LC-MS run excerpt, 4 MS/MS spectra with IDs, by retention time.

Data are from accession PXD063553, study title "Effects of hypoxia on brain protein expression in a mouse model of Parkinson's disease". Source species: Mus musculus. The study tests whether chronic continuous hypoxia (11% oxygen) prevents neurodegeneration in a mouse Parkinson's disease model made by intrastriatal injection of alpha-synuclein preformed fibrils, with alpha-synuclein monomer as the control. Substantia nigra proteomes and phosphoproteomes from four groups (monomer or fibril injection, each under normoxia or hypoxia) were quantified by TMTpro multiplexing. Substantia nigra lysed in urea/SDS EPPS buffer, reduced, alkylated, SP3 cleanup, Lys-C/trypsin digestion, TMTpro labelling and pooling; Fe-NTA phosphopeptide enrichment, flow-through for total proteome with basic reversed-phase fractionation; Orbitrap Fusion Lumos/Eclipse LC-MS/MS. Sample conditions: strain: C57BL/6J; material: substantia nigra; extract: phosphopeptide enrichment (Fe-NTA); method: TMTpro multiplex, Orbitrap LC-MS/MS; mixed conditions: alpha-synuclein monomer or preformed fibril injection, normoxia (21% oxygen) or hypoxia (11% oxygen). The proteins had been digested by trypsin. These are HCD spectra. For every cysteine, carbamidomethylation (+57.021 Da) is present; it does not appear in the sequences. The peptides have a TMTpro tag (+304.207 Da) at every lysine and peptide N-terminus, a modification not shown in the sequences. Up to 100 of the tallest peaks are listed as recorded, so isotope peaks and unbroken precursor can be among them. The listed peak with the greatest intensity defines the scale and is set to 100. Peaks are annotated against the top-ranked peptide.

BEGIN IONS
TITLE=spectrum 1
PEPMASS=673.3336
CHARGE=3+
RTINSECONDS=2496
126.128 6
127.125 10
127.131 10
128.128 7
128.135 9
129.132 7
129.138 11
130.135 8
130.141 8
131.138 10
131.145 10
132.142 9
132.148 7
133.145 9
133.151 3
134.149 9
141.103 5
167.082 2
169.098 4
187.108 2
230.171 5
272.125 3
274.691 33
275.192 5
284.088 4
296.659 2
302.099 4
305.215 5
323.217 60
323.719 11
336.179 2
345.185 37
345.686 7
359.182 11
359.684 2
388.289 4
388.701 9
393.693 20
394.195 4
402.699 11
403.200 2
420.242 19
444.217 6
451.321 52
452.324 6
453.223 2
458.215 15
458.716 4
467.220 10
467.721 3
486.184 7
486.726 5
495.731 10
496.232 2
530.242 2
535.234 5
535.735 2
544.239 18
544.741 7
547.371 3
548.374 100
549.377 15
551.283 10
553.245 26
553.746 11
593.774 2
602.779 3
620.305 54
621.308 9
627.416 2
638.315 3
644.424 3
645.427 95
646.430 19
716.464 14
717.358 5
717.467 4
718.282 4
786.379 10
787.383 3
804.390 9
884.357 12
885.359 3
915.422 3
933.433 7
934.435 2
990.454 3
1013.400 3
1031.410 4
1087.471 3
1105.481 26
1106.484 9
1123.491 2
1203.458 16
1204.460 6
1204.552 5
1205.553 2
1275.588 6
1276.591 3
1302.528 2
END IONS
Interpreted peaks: tag reporter = 126.128 | tag reporter = 127.125 | tag reporter = 127.131 | tag reporter = 128.128 | tag reporter = 128.135 | tag reporter = 129.132 | tag reporter = 129.138 | tag reporter = 130.135 | tag reporter = 130.141 | tag reporter = 131.138 | tag reporter = 131.145 | tag reporter = 132.142 | tag reporter = 132.148 | tag reporter = 133.145 | tag reporter = 133.151 | tag reporter = 134.149 | int AP-CO = 141.103 | int AP = 169.098 | int GDV = 272.125 | y2^2 = 274.691 | y2^2 iso1 = 275.192 | int EGD-H2O = 284.088 | int EGD = 302.099 | intact tag = 305.215 | y3^2 = 323.217 | y3^2 iso1 = 323.719 | b1 = 420.242 | y1 = 451.321 | y1 iso1 = 452.324 | int PSEGD = 486.184 | y2 = 548.374 | y2 iso1 = 549.377 | b2 = 551.283 | b3-H3PO4 = 620.305 | b3-H3PO4 iso1 = 621.308 | y3-H2O = 627.416 | y3 = 645.427 | y3 iso1 = 646.430 | y4 = 716.464 | b4-H3PO4 = 717.358 | y4 iso1 = 717.467 | b3 = 718.282 | b5-H3PO4 = 804.390 | b5-H2O = 884.357 | b5-H2O iso1 = 885.359 | b6-H3PO4 = 933.433 | b6-H3PO4 iso1 = 934.435 | b7-H3PO4 = 990.454 | b6-H2O = 1013.400 | b6 = 1031.410 | b8-H3PO4 = 1105.481 | b8-H3PO4 iso1 = 1106.484 | b8 = 1203.458 | b8 iso1 = 1204.460 | b9-H3PO4 = 1204.552 | b9-H3PO4 iso1 = 1205.553 | b10-H3PO4 = 1275.588 | b10-H3PO4 iso1 = 1276.591 | b9 = 1302.528
Peptide call: DMS[Phospho]PSEGDVAPPK - very high
Explained intensity: 74% | Backbone bonds with an ion: 9 of 12 | Precursor neutral mass: 2016.979 Da

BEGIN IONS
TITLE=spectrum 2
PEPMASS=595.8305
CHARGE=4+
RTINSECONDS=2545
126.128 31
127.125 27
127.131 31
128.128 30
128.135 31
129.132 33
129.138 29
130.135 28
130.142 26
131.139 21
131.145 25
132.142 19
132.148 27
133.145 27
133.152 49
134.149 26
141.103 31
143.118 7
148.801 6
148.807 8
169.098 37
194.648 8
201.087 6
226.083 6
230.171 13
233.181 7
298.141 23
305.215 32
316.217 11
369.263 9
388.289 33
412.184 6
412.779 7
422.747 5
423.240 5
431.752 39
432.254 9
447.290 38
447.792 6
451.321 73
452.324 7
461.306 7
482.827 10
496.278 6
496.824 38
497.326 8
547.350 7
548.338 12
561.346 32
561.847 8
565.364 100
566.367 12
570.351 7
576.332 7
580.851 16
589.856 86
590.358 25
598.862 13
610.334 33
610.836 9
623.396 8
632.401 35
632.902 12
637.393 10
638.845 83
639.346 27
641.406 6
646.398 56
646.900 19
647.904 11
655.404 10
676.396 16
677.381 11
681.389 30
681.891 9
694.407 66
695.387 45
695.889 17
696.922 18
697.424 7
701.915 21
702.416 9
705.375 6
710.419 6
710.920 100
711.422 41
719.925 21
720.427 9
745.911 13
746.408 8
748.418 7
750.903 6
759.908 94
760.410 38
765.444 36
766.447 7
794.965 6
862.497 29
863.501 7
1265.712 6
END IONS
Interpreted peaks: tag reporter = 126.128 | tag reporter = 127.125 | tag reporter = 127.131 | tag reporter = 128.128 | tag reporter = 128.135 | tag reporter = 129.132 | tag reporter = 129.138 | tag reporter = 130.135 | tag reporter = 130.142 | tag reporter = 131.139 | tag reporter = 131.145 | tag reporter = 132.142 | tag reporter = 132.148 | tag reporter = 133.145 | tag reporter = 133.152 | tag reporter = 134.149 | int PA-CO = 141.103 | int PA = 169.098 | int AE = 201.087 | int EPA = 298.141 | intact tag = 305.215 | b1^2 = 369.263 | int PAEN = 412.184 | b2^2 = 412.779 | y5-H2O^2 = 422.747 | y5-NH3^2 = 423.240 | y5^2 = 431.752 | y5^2 iso1 = 432.254 | b3-H3PO4^2 = 447.290 | b3-H3PO4^2 iso1 = 447.792 | y1 = 451.321 | y1 iso1 = 452.324 | b3^2 = 496.278 | b4-H3PO4^2 = 496.824 | b4-H3PO4^2 iso1 = 497.326 | y2-H2O = 547.350 | y2-NH3 = 548.338 | b5-H3PO4^2 = 561.346 | b5-H3PO4^2 iso1 = 561.847 | y2 = 565.364 | y2 iso1 = 566.367 | b6-H3PO4^2 = 589.856 | b6-H3PO4^2 iso1 = 590.358 | b5^2 = 610.334 | b5^2 iso1 = 610.836 | b6^2 = 638.845 | b6^2 iso1 = 639.346 | b7-H3PO4^2 = 646.398 | b7-H3PO4^2 iso1 = 646.900 | y3-H2O = 676.396 | y3-NH3 = 677.381 | y3 = 694.407 | b7^2 = 695.387 | b7^2 iso1 = 695.889 | b8-H3PO4^2 = 710.920 | b8-H3PO4^2 iso1 = 711.422 | y4-NH3 = 748.418 | b8-H2O^2 = 750.903 | b8^2 = 759.908 | b8^2 iso1 = 760.410 | y4 = 765.444 | y4 iso1 = 766.447 | b10-H3PO4^2 = 794.965 | y5 = 862.497 | y5 iso1 = 863.501
Peptide call: KSS[Phospho]VEGLEPAENK - high
Explained intensity: 82% | Backbone bonds with an ion: 11 of 12 | Precursor neutral mass: 2379.293 Da

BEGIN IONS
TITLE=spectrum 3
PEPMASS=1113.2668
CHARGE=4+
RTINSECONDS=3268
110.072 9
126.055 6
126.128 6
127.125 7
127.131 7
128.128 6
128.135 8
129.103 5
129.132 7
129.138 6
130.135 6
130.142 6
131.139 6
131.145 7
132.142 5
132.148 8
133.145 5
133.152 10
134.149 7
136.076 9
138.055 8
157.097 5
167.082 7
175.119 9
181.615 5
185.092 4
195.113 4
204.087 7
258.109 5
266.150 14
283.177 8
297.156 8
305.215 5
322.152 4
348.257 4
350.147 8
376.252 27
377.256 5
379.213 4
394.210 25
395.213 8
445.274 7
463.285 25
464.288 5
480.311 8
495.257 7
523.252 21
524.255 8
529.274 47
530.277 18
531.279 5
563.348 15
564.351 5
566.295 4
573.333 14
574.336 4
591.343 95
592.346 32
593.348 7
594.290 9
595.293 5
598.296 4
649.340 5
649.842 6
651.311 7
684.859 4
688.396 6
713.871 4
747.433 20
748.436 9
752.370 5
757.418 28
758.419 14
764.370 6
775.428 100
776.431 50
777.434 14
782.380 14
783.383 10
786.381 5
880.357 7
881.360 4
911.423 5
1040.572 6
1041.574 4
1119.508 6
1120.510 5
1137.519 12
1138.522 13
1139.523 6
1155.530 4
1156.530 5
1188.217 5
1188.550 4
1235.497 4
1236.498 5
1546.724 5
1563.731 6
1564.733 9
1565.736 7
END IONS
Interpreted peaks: imm H = 110.072 | tag reporter = 126.128 | tag reporter = 127.125 | tag reporter = 127.131 | tag reporter = 128.128 | tag reporter = 128.135 | tag reporter = 129.132 | tag reporter = 129.138 | tag reporter = 130.135 | tag reporter = 130.142 | tag reporter = 131.139 | tag reporter = 131.145 | tag reporter = 132.142 | tag reporter = 132.148 | tag reporter = 133.145 | tag reporter = 133.152 | tag reporter = 134.149 | imm Y = 136.076 | int PS-CO = 157.097 | int PS-H2O = 167.082 | y1 = 175.119 | int PS = 185.092 | int PP = 195.113 | int QE = 258.109 | int PPA = 266.150 | int PAQ = 297.156 | intact tag = 305.215 | int HPS = 322.152 | a1 = 348.257 | int PDH = 350.147 | b1 = 376.252 | b1 iso1 = 377.256 | int PPAQ = 394.210 | int PPAQ iso1 = 395.213 | b2-H2O = 445.274 | b2 = 463.285 | b2 iso1 = 464.288 | int PPAQE = 523.252 | int PPAQE iso1 = 524.255 | y4 = 529.274 | y4 iso1 = 530.277 | y4 iso2 = 531.279 | a3 = 563.348 | a3 iso1 = 564.351 | b3-H2O = 573.333 | b3-H2O iso1 = 574.336 | b3 = 591.343 | b3 iso1 = 592.346 | b3 iso2 = 593.348 | int PPAQEA = 594.290 | int PPAQEA iso1 = 595.293 | y5-H3PO4 = 598.296 | b4 = 688.396 | a5 = 747.433 | a5 iso1 = 748.436 | b5-H2O = 757.418 | b5-H2O iso1 = 758.419 | b5 = 775.428 | b5 iso1 = 776.431 | b5 iso2 = 777.434 | y7-H3PO4 = 782.380 | y7-H3PO4 iso1 = 783.383 | y7 = 880.357 | y7 iso1 = 881.360 | y8-H3PO4 = 911.423 | b8 = 1040.572 | b8 iso1 = 1041.574 | y10-H3PO4 = 1137.519 | y10-H3PO4 iso1 = 1138.522 | y10-H3PO4 iso2 = 1139.523 | y10 = 1235.497 | y10 iso1 = 1236.498 | y14-H3PO4 = 1563.731 | y14-H3PO4 iso1 = 1564.733 | y14-H3PO4 iso2 = 1565.736
Peptide call: ASQPSPPAQEAGYSTLAQSYTPDHPSELPEEPSS[Phospho]PQER - high
Explained intensity: 87% | Backbone bonds with an ion: 10 of 37 | Precursor neutral mass: 4449.038 Da

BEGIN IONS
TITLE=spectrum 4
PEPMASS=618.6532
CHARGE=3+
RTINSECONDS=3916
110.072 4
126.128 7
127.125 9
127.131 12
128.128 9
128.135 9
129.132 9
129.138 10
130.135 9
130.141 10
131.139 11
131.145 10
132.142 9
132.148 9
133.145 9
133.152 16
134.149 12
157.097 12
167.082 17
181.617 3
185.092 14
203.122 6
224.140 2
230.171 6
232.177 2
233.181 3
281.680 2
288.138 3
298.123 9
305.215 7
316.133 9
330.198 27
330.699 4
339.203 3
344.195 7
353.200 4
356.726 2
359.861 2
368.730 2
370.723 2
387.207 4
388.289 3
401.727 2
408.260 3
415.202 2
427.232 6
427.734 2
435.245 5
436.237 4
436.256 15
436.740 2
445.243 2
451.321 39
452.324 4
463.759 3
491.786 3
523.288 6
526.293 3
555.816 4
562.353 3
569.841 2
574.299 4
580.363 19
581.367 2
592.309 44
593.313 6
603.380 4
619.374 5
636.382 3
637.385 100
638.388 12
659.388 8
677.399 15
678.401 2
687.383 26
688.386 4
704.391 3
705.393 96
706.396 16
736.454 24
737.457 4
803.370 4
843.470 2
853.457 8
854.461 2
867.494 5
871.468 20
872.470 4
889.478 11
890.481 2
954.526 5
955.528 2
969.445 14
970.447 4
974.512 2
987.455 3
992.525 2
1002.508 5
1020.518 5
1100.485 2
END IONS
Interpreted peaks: tag reporter = 126.128 | tag reporter = 127.125 | tag reporter = 127.131 | tag reporter = 128.128 | tag reporter = 128.135 | tag reporter = 129.132 | tag reporter = 129.138 | tag reporter = 130.135 | tag reporter = 130.141 | tag reporter = 131.139 | tag reporter = 131.145 | tag reporter = 132.142 | tag reporter = 132.148 | tag reporter = 133.145 | tag reporter = 133.152 | tag reporter = 134.149 | int VG = 157.097 | int PS-H2O = 167.082 | int PS = 185.092 | y2-H2O^2 = 281.680 | int MVG = 288.138 | int PSM-H2O = 298.123 | intact tag = 305.215 | int PSM = 316.133 | y4^2 = 368.730 | a1 = 408.260 | int PSMV = 415.202 | b1 = 436.256 | y1 = 451.321 | y1 iso1 = 452.324 | b2 = 523.288 | y7^2 = 526.293 | y2-H2O = 562.353 | y2 = 580.363 | y2 iso1 = 581.367 | b3-H3PO4 = 592.309 | b3-H3PO4 iso1 = 593.313 | y3-H2O = 619.374 | y3 = 637.385 | y3 iso1 = 638.388 | b4-H3PO4 = 705.393 | b4-H3PO4 iso1 = 706.396 | y4 = 736.454 | y4 iso1 = 737.457 | b4 = 803.370 | y5 = 867.494 | b6-H3PO4 = 889.478 | b6-H3PO4 iso1 = 890.481 | y6 = 954.526 | y6 iso1 = 955.528 | b6-H2O = 969.445 | b6-H2O iso1 = 970.447 | b6 = 987.455 | b7-H3PO4 = 1020.518 | b7-H2O = 1100.485
Peptide call: MSS[Phospho]IPSMVGEK - very high
Explained intensity: 75% | Backbone bonds with an ion: 9 of 10 | Precursor neutral mass: 1852.938 Da